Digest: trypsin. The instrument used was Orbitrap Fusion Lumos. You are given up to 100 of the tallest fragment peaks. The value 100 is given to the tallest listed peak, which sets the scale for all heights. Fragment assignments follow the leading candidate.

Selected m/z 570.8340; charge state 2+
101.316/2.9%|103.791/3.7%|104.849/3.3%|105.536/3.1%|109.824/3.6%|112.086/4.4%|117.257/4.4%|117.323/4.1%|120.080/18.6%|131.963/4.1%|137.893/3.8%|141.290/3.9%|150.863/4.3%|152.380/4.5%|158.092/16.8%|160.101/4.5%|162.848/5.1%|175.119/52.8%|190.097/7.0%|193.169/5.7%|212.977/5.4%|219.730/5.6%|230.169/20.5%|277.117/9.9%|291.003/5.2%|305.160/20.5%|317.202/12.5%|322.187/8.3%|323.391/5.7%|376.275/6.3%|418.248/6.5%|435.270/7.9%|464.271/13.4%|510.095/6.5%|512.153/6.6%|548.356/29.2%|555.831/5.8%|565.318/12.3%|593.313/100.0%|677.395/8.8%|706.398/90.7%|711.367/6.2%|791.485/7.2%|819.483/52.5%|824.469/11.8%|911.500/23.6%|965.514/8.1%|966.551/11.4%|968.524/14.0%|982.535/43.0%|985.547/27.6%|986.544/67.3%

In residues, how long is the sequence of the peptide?
7 residues long.

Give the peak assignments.
y1+ +R = 175.12, y2+ +F = 322.19, y3+ +I = 435.27, y4+ +I = 548.36, y5+ +E = 677.40, y6+ +F = 824.47, b1+ +[+229.1629]-S = 317.20, b2+ +F = 464.27, b3+ +E = 593.31, b4+ +I = 706.40, b5+ +I = 819.48, b6+ +F = 966.55, y1-NH3+ = 158.09, y2-NH3+ = 305.16, y3-NH3+ = 418.25, a3+ = 565.32, a5+ = 791.49, internal FE = 277.12, immonium R-NH3 = 112.09, immonium F = 120.08, tag ion = 230.17

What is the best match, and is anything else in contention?
[+229.1629]-SFEIIFR (prob. 99%)

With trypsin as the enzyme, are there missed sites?
Zero.